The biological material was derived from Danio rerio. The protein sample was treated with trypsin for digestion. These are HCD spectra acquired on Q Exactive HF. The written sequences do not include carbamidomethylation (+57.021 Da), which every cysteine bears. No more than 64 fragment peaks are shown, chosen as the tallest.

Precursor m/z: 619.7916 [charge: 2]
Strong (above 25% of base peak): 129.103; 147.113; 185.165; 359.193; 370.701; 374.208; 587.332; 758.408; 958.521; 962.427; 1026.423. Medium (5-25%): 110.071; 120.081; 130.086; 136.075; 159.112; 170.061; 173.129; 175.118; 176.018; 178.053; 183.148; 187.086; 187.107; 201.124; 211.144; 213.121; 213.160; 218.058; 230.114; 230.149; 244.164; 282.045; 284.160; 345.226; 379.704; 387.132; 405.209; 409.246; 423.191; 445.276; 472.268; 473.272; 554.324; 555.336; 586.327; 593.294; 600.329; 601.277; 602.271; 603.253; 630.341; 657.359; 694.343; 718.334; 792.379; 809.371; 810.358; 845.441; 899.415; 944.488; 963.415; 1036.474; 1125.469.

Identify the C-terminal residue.
It is lysine (K).

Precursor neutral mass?
The expression (m/z − 1.00728) × 2 evaluates to 1237.569 Da.

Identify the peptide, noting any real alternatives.
IVGCDTGIM(+15.99)EK
Match confidence: secure, 99%
Not ruled out: none close

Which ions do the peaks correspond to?
y1 (147.113); y3 (423.191); y5 (593.294); y6 (694.343); y7 (809.371); y9 (1026.423); b2 (213.160); b9 (963.415); y1-H2O (129.103); y1-NH3 (130.086); y3-CH4SO (359.193); y9-CH4SO (962.427); a2 (185.165)

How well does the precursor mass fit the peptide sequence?
The theoretical m/z is 619.7914, which gives an error of +0.3 ppm.

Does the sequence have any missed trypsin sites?
Missed sites: 0.

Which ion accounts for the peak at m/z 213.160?
The peak at m/z 213.160 is b2: the first 2 residues (IV), charge 1+.

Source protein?
Si:dkey-31f5.1 (slc26a3.2, Q1RLN9), residues 672 to 682.